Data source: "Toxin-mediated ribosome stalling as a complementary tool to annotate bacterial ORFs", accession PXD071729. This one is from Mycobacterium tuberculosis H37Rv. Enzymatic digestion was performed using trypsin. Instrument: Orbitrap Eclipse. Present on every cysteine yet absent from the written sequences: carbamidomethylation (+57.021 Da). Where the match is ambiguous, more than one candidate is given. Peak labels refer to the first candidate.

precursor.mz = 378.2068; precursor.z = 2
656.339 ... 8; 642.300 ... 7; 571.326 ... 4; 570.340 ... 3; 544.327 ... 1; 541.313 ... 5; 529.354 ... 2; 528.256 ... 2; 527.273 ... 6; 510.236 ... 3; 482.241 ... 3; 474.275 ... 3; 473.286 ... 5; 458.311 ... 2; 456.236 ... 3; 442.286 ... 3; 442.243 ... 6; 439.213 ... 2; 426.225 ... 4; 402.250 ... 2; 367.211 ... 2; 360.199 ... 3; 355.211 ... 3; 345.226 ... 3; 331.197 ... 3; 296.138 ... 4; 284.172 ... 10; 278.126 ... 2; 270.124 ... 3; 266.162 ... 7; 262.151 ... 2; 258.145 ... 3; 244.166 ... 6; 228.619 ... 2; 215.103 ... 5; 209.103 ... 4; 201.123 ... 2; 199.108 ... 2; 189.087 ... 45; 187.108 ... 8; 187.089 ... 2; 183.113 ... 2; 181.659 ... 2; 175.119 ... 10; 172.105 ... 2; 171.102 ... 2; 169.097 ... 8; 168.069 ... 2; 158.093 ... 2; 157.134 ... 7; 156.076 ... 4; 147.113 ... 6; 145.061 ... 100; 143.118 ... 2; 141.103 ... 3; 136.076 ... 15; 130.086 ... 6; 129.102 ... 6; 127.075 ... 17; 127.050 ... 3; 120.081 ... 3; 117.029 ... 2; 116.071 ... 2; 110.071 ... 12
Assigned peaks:
  147.113 y1
  284.172 y2
  355.211 y3
  442.243 y4
  541.313 y5
  656.339 y6
  215.103 b2
  129.102 y1-H2O
  130.086 y1-NH3
  266.162 y2-H2O
  262.151 y5-H2O^2+
  187.108 a2
  110.071 imm. H
Shortlist:
#1 VDVSAHK - near certain, 99%
Modified residues: none
Precursor error: +2.2 ppm
Bonds covered: 6 of 6
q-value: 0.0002
Neutral mass: 754.399 Da
Order not shown by the fragments: none